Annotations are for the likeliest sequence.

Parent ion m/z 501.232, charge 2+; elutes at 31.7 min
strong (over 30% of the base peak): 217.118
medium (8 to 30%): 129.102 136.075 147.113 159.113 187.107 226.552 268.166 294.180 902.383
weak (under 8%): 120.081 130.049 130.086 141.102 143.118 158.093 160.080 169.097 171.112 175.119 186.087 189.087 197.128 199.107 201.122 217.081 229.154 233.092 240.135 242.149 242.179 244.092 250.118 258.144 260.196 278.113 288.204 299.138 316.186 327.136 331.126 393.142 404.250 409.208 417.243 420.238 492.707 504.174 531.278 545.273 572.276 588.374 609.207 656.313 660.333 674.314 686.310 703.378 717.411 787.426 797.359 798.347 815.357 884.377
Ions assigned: 147.113 y1, 294.180 y2, 409.208 y3, 572.276 y4, 686.310 y5, 815.357 y6, 902.383 y7, 187.107 b2, 129.102 y1-H2O, 130.086 y1-NH3, 884.377 y7-H2O, 169.097 b2-H2O, 159.113 a2, 331.126 SEN internal, 393.142 NYD internal, 120.081 immonium F, 136.075 immonium Y
ID: VSENYDFK - 99%
Molecular formula: C45H64N10O16; Explained intensity: 38%; Bond coverage: 7 of 7; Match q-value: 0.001; Source protein: YitT family protein (CBS1_09220, A0ABX5QUA5); Residues: 4-11; Taxon: Fervidobacterium changbaicum; Order not fixed by the main ion series: none

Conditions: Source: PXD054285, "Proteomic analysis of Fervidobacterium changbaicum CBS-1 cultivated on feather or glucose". The specimen is from Fervidobacterium changbaicum. Proteins were proteolysed with trypsin. The instrument in this experiment was Orbitrap Exploris 480.